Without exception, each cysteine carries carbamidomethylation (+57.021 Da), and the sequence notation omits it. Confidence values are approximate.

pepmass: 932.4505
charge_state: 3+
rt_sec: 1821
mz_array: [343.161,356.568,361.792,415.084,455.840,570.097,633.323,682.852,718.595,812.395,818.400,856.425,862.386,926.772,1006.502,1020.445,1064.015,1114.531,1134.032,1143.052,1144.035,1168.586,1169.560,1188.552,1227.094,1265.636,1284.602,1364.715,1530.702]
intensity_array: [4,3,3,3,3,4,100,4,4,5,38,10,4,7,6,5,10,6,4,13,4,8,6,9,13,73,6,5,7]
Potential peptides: none found
Measured neutral mass: 2794.330 Da

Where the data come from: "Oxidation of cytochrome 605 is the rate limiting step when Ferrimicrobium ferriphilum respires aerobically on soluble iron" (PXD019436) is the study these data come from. The sample comes from Ferrimicrobium acidiphilum DSM 19497. Proteins were subjected to digestion with trypsin. Fragmentation was carried out by HCD, with Orbitrap Fusion as the instrument.